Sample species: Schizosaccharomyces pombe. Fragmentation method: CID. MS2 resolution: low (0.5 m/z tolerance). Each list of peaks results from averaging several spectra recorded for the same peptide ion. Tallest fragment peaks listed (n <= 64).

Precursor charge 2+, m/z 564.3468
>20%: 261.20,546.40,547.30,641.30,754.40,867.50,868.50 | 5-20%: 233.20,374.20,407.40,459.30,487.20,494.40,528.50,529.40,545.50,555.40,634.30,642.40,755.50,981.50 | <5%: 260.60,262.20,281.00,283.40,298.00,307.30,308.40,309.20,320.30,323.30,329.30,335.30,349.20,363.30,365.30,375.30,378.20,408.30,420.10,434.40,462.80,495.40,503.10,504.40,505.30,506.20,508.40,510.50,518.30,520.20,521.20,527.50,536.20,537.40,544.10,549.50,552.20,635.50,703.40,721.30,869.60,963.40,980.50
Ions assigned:
| m/z | ion |
|---|---|
| 494.40 | y4 |
| 641.30 | y5 |
| 754.40 | y6 |
| 867.50 | y7 |
| 980.50 | y8 |
| 261.20 | b2 |
| 374.20 | b3 |
| 487.20 | b4 |
| 634.30 | b5 |
| 721.30 | b6 |
| 868.50 | b7 |
| 981.50 | b8 |
| 703.40 | b6-H2O |
| 233.20 | a2 |
| 459.30 | a4 |
| 555.40 | precursor-H2O^2+ |
| 375.30 | b3 iso1 |
| 495.40 | y4 iso1 |
| 642.40 | y5 iso1 |
| 755.50 | y6 iso1 |
| 869.60 | b7 iso1 |
Potential peptides:
#1 FLLLFSFLK	near certain
Mods: none
Formula: C60H90N10O11
Explained intensity: 64%
Backbone bonds with an ion: 8 of 8
Source protein: ATP-dependent RNA helicase has1 (has1, Q09916)
Protein positions: 324-332